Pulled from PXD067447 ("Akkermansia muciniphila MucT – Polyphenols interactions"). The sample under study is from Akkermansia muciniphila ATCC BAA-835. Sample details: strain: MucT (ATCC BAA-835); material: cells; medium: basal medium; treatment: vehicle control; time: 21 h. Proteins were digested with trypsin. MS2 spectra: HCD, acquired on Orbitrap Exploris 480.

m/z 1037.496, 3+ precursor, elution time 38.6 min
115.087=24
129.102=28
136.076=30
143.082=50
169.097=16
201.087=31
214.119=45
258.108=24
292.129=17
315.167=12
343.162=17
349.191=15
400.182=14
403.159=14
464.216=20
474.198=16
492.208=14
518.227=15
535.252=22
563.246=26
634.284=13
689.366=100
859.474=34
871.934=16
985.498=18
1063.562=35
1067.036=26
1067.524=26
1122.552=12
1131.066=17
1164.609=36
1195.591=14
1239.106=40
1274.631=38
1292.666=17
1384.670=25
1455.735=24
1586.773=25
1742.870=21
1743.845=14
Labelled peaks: 115.087 (a2); 129.102 (y1-H2O); 136.076 (immonium Y); 143.082 (b2); 201.087 (internal AE); 214.119 (b3); 258.108 (internal EQ); 292.129 (internal QY); 315.167 (a4); 343.162 (b4); 349.191 (y3); 400.182 (b5); 464.216 (y4); 535.252 (a6); 563.246 (b6); 634.284 (b7); 689.366 (y6); 859.474 (y8); 871.934 (y16++); 985.498 (y18++); 1063.562 (y10); 1067.036 (y19++); 1122.552 (y20-NH3++); 1131.066 (y20++); 1164.609 (y11); 1195.591 (y21++); 1239.106 (y22++); 1292.666 (y12); 1384.670 (y25++); 1455.735 (y13); 1586.773 (y14); 1742.870 (y16)
Rank 1: AAAEGYASEQYNLGVMYQTGFGLPKDMAK - 99%
Formula: C138H208N34O44S2; Theoretical neutral mass: 3109.4525 Da; Explained intensity: 85%; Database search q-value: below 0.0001; Species: Akkermansia muciniphila; Neutral mass: 3109.466 Da